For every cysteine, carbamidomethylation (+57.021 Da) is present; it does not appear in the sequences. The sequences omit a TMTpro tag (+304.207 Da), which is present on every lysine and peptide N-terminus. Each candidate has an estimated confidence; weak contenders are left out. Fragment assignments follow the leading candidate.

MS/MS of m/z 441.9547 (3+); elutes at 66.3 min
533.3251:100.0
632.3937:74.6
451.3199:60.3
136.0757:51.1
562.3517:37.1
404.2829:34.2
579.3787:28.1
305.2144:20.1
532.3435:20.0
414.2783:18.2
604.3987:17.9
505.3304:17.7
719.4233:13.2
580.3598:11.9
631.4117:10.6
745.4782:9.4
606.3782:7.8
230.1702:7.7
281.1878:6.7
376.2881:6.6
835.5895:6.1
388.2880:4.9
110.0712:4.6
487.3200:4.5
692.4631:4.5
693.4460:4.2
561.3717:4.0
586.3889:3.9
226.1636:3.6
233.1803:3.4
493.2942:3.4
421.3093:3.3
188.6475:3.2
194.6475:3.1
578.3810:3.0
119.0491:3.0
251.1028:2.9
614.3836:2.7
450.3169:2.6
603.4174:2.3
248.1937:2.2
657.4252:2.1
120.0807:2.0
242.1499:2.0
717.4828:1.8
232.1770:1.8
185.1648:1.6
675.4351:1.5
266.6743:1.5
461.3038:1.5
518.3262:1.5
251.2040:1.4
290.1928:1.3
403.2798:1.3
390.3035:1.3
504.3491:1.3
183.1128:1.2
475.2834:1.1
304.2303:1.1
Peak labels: 226.1636 y(1)^2, 305.2144 tag ion, 376.2881 a(1), 404.2829 b(1), 451.3199 y(1), 461.3038 b(2), 504.3491 a(3), 532.3435 b(3), 562.3517 y(2)-H2O, 580.3598 y(2), 603.4174 a(4), 631.4117 b(4), 675.4351 y(3)-H2O, 693.4460 y(3)
Peptide matches: {"VGAVLEK": "99%"}
Matched intensity: 33%
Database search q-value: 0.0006
Peptide ends: one end was not made by the enzyme
Order not shown by the fragments: none

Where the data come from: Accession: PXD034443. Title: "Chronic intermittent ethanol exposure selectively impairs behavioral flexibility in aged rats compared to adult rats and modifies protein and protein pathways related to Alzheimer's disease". Species sampled: Rattus norvegicus. Recorded for this sample: material: hippocampus; time: young adult (8 weeks old at start); tmt mix: ethanol gavage and water gavage rats; fraction: 8. Digest: trypsin. MS instrument: Q Exactive HF.